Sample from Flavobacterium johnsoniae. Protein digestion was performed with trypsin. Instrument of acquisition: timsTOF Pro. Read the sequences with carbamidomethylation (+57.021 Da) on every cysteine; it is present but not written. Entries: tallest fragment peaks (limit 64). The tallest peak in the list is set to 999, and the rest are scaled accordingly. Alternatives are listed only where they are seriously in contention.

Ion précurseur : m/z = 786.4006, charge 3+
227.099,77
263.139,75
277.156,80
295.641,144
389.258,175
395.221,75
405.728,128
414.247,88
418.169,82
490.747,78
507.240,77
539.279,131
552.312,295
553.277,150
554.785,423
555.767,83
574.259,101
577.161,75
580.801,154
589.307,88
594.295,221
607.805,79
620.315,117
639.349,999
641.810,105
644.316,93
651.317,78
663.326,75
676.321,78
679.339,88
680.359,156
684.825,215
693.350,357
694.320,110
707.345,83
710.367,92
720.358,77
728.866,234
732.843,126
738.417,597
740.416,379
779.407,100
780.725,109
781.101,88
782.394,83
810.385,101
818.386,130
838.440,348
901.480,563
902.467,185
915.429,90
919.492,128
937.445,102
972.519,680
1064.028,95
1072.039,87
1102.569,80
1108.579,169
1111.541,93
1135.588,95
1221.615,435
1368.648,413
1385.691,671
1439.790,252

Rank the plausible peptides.
TLQASHVTVNGNYAYVSYITR
Assignment confidence: 99%
Competing matches: none found

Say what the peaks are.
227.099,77 ?
263.139,75 int. YV
277.156,80 int. YI
295.641,144 ?
389.258,175 y3
395.221,75 ?
405.728,128 ?
414.247,88 ?
418.169,82 ?
490.747,78 ?
507.240,77 ?
539.279,131 ?
552.312,295 y4
553.277,150 ?
554.785,423 b11(2+)
555.767,83 ?
574.259,101 ?
577.161,75 ?
580.801,154 ?
589.307,88 ?
594.295,221 ?
607.805,79 ?
620.315,117 b6-H2O
639.349,999 y5
641.810,105 ?
644.316,93 ?
651.317,78 ?
663.326,75 ?
676.321,78 ?
679.339,88 ?
680.359,156 ?
684.825,215 b13-NH3(2+)
693.350,357 b13(2+)
694.320,110 ?
707.345,83 ?
710.367,92 ?
720.358,77 b7-NH3
728.866,234 b14(2+)
732.843,126 ?
738.417,597 y6
740.416,379 ?
779.407,100 ?
780.725,109 precursor-NH3(3+)
781.101,88 ?
782.394,83 ?
810.385,101 b15(2+)
818.386,130 ?
838.440,348 b8
901.480,563 y7
902.467,185 ?
915.429,90 ?
919.492,128 b9-H2O
937.445,102 ?
972.519,680 y8
1064.028,95 ?
1072.039,87 y19(2+)
1102.569,80 ?
1108.579,169 b11
1111.541,93 ?
1135.588,95 y9
1221.615,435 ?
1368.648,413 b13-NH3
1385.691,671 b13
1439.790,252 ?